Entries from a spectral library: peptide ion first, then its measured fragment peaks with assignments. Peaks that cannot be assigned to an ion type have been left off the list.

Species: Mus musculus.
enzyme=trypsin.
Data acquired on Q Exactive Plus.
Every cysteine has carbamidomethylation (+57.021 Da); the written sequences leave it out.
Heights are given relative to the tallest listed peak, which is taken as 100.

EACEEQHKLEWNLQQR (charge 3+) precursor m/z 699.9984
159.092 54 imm W
173.092 42 a2
175.119 81 y1
183.076 30 b2-H2O
343.109 60 b3-H2O
431.233 37 y3
544.316 29 y4
633.306 39 y14(3+)
656.981 31 y15(3+)
658.360 95 y5
676.372 32 y10(2+)
693.989 45 prec-H2O(3+)
844.443 100 y6
860.937 39 y13-NH3(2+)
869.446 35 y13(2+)
949.442 55 y14(2+)
973.485 96 y7
984.974 43 y15(2+)
1086.573 77 y8
1214.666 39 y9
P(correct): 99%

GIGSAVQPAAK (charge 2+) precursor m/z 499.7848
70.066 30 imm P
72.082 21 imm V
84.045 10 imm Q-NH3
84.081 54 imm K-NH3
86.097 59 imm L/I
101.071 11 imm Q
101.108 6 imm K
129.103 36 y1-H2O
130.087 8 y1-NH3
143.118 100 a2
147.113 16 y1
171.113 24 b2
201.124 8 y2-NH3
218.150 6 y2
228.135 7 b3
240.134 6 int. PAA
386.241 36 y4
497.272 7 y5-NH3
514.299 6 y5
613.367 14 y6
684.402 14 y7
828.459 36 y9
P(correct): 99%

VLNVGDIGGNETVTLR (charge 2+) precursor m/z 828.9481
157.108 7 y1-H2O
175.118 80 y1
185.164 31 a2
186.123 29 int. NV-CO
213.159 37 b2
214.118 12 int. NV
228.133 8 int. LN
272.123 9 int. VGD
288.199 6 y2
327.201 52 b3
386.165 11 int. NVGD
389.250 6 y3
589.369 7 y5
598.312 8 b6
694.367 8 b7-NH3
807.424 15 b9-H2O
819.943 55 prec-H2O(2+)
889.470 20 y8
946.490 100 y9
1059.576 35 y10
1157.583 7 y11-NH3
1174.606 18 y11
1231.628 89 y12
1330.692 13 y13
1444.728 11 y14
1454.773 12 a15
1482.772 22 b15
P(correct): 99%

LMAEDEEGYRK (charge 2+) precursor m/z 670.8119
104.053 12 imm M
129.102 87 y1-H2O
136.076 11 imm Y
147.112 36 y1
217.137 100 a2
245.132 55 b2
316.169 15 b3
548.747 33 y9(2+)
614.263 28 y10(2+)
652.354 22 y5
781.379 28 y6
896.400 36 y7
1025.444 38 y8
1096.488 91 y9
P(correct): 99%

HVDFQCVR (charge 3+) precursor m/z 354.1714
84.045 73 imm Q-NH3
88.040 6 imm D
101.072 12 imm Q
110.072 39 imm H
112.087 4 imm R-NH3
120.081 100 imm F
133.043 7 imm C(cam)
158.093 7 y1-NH3
175.119 39 y1
209.140 22 a2
237.135 29 b2
257.162 5 y2-NH3
274.188 23 y2
334.151 30 b3-H2O
352.162 43 b3
417.191 5 y3-NH3
434.219 47 y3
471.237 4 a4
499.230 9 b4
545.251 35 y4-NH3
562.278 3 y4
P(correct): 99%

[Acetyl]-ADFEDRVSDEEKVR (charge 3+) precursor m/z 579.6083
120.081 86 imm F
175.119 33 y1
229.082 16 b2
235.107 32 int. DF-CO
257.160 7 y2-NH3
263.103 6 int. DF
274.187 13 y2
321.680 13 y5-H2O(2+)
402.282 15 y3
503.581 16 y12(3+)
531.328 12 y4
541.925 16 y13(3+)
559.301 26 y9(2+)
607.809 7 y10-H2O(2+)
608.305 9 y10-NH3(2+)
616.815 48 y10(2+)
660.366 31 y5
672.330 20 y11-H2O(2+)
681.335 94 y11(2+)
746.359 8 y12-NH3(2+)
754.869 81 y12(2+)
775.400 8 y6
803.378 17 y13-H2O(2+)
803.876 21 y13-NH3(2+)
812.384 100 y13(2+)
961.497 7 y8
1077.446 7 b9
P(correct): 99%